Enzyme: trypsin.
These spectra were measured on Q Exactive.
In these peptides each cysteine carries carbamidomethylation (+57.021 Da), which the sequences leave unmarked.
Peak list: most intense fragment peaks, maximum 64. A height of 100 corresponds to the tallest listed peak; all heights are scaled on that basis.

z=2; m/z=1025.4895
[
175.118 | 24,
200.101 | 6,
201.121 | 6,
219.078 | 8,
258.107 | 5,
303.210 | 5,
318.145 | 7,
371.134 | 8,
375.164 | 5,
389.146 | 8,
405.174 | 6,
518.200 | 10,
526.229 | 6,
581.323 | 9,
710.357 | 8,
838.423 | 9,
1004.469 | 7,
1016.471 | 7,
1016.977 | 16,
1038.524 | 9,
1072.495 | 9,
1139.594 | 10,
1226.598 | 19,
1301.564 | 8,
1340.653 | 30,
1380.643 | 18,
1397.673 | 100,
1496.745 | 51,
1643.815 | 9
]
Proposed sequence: MSSTFVGNSTSIQEMFKR, probability 99%
PTMs: none | Share of listed intensity explained: 83% | Bond coverage: 13 of 17 | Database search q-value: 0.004 | Observed mass: 2048.964 Da | Residues the ladder does not order: M1-S2, S3-T4, S11-I12, M15-F16
Annotation:
[
175.118 | 24 <y1>,
200.101 | 6 <unassigned>,
201.121 | 6 <SI internal>,
219.078 | 8 <b2>,
258.107 | 5 <QE internal>,
303.210 | 5 <y2>,
318.145 | 7 <unassigned>,
371.134 | 8 <unassigned>,
375.164 | 5 <unassigned>,
389.146 | 8 <b4-H2O>,
405.174 | 6 <unassigned>,
518.200 | 10 <unassigned>,
526.229 | 6 <unassigned>,
581.323 | 9 <y4>,
710.357 | 8 <y5>,
838.423 | 9 <y6>,
1004.469 | 7 <unassigned>,
1016.471 | 7 <precursor-H2O²⁺>,
1016.977 | 16 <precursor-NH3²⁺>,
1038.524 | 9 <y8>,
1072.495 | 9 <unassigned>,
1139.594 | 10 <y9>,
1226.598 | 19 <y10>,
1301.564 | 8 <unassigned>,
1340.653 | 30 <y11>,
1380.643 | 18 <y12-NH3>,
1397.673 | 100 <y12>,
1496.745 | 51 <y13>,
1643.815 | 9 <y14>
]